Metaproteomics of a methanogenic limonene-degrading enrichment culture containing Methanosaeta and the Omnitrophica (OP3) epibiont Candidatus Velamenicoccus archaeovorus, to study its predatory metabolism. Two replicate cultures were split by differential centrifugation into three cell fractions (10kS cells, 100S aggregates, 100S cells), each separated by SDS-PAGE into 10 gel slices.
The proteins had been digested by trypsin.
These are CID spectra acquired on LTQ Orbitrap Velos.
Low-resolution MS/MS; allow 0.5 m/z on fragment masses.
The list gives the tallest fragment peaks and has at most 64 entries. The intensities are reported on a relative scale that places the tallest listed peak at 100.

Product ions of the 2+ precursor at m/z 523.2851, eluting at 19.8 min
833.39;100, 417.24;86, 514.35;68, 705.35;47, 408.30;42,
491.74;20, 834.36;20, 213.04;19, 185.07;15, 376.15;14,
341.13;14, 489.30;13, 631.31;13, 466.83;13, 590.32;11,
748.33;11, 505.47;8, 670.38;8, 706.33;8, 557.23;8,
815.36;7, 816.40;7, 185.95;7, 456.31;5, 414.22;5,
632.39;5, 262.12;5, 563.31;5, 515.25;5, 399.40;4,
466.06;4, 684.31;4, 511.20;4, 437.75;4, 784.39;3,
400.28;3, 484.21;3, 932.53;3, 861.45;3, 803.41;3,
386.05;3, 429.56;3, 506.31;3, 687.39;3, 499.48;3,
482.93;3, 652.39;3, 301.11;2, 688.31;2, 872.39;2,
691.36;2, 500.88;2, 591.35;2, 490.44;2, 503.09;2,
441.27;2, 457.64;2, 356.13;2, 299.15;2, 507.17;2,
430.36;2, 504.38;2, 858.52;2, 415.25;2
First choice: IVQDTLNSR
How sure: firm
Elemental formula: C43H76N14O16
Theoretical neutral mass: 1044.5564 Da
Cleavages seen: 7 of 8
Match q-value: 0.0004
Order taken from the database: S8-R9
Ion assignments:
- y2, 262.12
- y3, 376.15
- y4, 489.30
- y5, 590.32
- y6, 705.35
- y7, 833.39
- y7^2, 417.24
- y8, 932.53
- y8^2, 466.83
- b2, 213.04
- b3, 341.13
- b4, 456.31
- b5, 557.23
- b6, 670.38
- b7, 784.39
- y6-H2O, 687.39
- y7-H2O, 815.36
- y7-H2O^2, 408.30
- b6-H2O, 652.39
- a2, 185.07
- parent-H2O^2, 514.35
- y4 isotope, 490.44
- y5 isotope, 591.35
- y6 isotope, 706.33
- y7 isotope, 834.36